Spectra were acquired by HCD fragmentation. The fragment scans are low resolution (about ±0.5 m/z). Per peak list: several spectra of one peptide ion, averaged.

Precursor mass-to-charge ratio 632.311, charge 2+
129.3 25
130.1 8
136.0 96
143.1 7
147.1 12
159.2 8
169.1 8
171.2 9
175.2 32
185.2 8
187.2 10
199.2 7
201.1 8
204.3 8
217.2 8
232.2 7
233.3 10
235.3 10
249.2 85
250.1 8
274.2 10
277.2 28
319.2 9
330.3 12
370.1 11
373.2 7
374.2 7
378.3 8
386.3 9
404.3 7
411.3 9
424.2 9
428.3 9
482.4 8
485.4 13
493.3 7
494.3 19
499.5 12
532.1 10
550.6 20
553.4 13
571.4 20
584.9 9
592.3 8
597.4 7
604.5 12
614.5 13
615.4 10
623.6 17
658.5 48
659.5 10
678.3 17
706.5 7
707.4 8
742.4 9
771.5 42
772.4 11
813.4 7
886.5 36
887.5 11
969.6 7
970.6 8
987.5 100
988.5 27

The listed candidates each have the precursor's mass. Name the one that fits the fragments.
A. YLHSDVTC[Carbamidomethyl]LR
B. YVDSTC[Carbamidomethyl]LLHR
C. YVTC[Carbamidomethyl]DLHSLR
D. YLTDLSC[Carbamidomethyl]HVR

Pick D, YLTDLSC[Carbamidomethyl]HVR. The b and y ions that match come to 5 for A, 4 for B, 2 for C and 14 for D.

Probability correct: 0.99
Annotation:
  987.5 y8+
  249.2 a2+
  658.5 y5+
  771.5 y6+
  886.5 y7+
  175.2 y1+
  277.2 b2+
  988.5 y8+ isotope
  571.4 y4+
  494.3 y8++
  623.6 precursor-H2O++
  553.4 y4-H2O+
  772.4 y6+ isotope
  887.5 y7+ isotope
  274.2 y2+
  659.5 y5+ isotope
  411.3 y3+
  386.3 y6++
  378.3 b3+
  970.6 y8-NH3+
  493.3 b4+
  969.6 y8-H2O+